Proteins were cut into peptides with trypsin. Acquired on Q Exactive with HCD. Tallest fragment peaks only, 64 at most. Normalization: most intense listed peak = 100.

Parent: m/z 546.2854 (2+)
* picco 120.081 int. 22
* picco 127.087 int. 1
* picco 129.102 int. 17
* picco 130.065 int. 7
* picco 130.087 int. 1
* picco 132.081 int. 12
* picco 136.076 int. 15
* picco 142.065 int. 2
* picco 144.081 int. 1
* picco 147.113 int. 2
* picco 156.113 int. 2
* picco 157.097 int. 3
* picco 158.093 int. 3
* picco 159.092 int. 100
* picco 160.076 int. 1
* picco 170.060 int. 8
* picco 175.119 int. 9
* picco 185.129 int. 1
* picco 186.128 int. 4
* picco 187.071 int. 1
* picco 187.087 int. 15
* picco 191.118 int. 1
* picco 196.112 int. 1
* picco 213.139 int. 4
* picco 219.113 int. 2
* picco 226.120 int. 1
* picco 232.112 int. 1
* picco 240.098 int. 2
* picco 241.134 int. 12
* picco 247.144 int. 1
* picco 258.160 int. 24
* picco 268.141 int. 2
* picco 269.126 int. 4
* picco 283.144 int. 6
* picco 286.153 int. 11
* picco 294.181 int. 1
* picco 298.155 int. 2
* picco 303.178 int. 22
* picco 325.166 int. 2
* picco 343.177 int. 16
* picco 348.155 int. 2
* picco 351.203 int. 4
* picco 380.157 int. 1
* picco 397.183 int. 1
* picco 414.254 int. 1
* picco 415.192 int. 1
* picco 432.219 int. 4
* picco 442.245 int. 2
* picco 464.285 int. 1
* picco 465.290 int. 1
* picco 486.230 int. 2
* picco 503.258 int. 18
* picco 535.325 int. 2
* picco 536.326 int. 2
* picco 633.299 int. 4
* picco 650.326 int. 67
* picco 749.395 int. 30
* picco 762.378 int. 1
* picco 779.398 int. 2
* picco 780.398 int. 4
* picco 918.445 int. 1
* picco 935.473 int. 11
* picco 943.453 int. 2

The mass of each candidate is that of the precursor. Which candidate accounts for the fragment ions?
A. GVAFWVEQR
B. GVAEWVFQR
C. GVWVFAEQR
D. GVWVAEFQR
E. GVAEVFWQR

Choose C, GVWVFAEQR.

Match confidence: almost certain
Marked peaks:
- 120.081: Imm-F
- 129.102: a2
- 157.097: b2
- 158.093: y1-17
- 159.092: Imm-W
- 175.119: y1
- 191.118: int(FA-28)
- 219.113: int(FA)
- 247.144: int(VF)
- 286.153: y2-17
- 303.178: y2
- 325.166: b3-18
- 343.177: b3
- 348.155: int(FAE)
- 415.192: y3-17
- 432.219: y3
- 442.245: b4
- 486.230: y4-17
- 503.258: y4
- 633.299: y5-17
- 650.326: y5
- 749.395: y6
- 918.445: y7-17
- 935.473: y7